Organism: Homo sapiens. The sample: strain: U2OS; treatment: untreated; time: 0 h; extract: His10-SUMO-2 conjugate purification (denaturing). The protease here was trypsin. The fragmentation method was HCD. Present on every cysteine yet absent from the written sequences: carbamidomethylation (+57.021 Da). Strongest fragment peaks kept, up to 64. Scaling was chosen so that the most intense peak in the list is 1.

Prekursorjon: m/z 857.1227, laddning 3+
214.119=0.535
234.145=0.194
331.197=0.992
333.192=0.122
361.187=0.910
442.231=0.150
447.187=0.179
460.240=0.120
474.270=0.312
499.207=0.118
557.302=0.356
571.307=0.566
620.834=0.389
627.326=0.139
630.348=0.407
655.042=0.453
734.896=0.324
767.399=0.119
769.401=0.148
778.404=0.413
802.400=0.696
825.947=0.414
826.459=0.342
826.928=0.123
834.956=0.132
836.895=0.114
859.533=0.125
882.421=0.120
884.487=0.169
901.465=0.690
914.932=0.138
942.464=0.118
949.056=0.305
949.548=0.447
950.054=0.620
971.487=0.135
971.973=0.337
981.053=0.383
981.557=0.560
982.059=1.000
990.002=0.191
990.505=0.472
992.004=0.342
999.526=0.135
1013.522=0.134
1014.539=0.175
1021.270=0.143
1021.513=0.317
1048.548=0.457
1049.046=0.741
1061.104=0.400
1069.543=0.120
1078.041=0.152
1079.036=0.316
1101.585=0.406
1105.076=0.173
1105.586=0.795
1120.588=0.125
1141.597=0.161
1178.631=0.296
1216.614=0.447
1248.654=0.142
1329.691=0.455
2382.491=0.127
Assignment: [+43.0058]-GLFILTCRHVIDSIVGDGIEPSK
Probability correct: 99%
Modifications: carbamylation on the N-terminus
Elemental formula: C113H185N31O35S
Error: +3.6 ppm
Backbone bonds with an ion: 15 of 22
Protein's organism: Homo sapiens
Labelled peaks: 214.119 is b2 | 234.145 is y2 | 331.197 is y3 | 333.192 is a3 | 361.187 is b3 | 442.231 is y4-H2O | 460.240 is y4 | 474.270 is b4 | 571.307 is b9(2+) | 620.834 is b10(2+) | 630.348 is y6 | 734.896 is b12(2+) | 769.401 is b13-H2O(2+) | 778.404 is b13(2+) | 802.400 is y8 | 825.947 is b14-H2O(2+) | 834.956 is b14(2+) | 884.487 is b15(2+) | 901.465 is y9 | 990.002 is b18-H2O(2+) | 990.505 is b18-NH3(2+) | 992.004 is y18(2+) | 1014.539 is y10 | 1048.548 is y19(2+) | 1049.046 is y19(2+)+i | 1101.585 is y11 | 1105.076 is y20(2+) | 1141.597 is b9 | 1178.631 is y21(2+) | 1216.614 is y12 | 1329.691 is y13